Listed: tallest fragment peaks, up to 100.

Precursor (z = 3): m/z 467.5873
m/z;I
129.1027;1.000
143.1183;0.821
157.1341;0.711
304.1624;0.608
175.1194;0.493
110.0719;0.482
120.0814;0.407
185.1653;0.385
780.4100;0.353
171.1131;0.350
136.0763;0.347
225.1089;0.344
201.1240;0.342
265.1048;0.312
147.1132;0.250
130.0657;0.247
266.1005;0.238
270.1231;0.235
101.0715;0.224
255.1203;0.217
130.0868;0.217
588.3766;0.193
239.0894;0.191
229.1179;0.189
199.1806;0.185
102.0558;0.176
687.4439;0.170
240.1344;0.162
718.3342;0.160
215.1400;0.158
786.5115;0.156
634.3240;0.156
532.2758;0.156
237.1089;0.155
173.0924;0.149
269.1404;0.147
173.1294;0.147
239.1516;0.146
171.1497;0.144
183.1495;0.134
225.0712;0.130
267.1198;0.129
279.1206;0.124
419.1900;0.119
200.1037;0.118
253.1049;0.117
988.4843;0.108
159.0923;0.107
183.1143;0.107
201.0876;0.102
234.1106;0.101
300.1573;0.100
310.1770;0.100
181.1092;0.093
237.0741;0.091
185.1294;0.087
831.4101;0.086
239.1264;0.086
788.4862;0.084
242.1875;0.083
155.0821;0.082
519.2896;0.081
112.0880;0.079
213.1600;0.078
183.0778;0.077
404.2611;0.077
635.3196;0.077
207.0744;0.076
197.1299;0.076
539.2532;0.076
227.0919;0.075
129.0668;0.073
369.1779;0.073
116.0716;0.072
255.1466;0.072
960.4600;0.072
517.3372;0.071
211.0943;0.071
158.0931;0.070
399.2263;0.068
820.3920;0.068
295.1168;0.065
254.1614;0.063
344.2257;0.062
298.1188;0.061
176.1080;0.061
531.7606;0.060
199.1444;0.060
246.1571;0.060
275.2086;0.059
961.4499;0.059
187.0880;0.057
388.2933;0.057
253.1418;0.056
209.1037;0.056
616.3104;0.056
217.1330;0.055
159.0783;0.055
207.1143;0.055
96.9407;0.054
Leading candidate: AIQKELGELDER
Match confidence: near certain
Modified residues: none; Monoisotopic mass: 1399.7307 Da; Backbone bonds with an ion: 8 of 11; From protein: Lon protease (lon, A0A0K2GGH6); Precursor neutral mass: 1399.740 Da
Explained peaks:
Imm-Q	101.0715
Imm-E	102.0558
Imm-R-NH3	112.0880
a(2)	157.1341
y(1)-NH3	158.0931
y(1)	175.1194
b(2)	185.1294
y(2)	304.1624
y(3)	419.1900
y(4)	532.2758
y(6)	718.3342
y(7)	831.4101
y(8)	960.4600

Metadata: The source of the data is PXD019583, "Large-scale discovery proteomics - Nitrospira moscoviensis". The sample was obtained from Nitrospira moscoviensis. Recorded for this sample: strain: M-1; genome: NZ_CP011801.1; material: cells; medium: NOB mineral salts medium with nitrite; setting: membrane bioreactor, steady state; extract: membrane protein fraction (DDM solubilised). Peptides were generated by digestion with trypsin. Acquisition instrument: Q Exactive.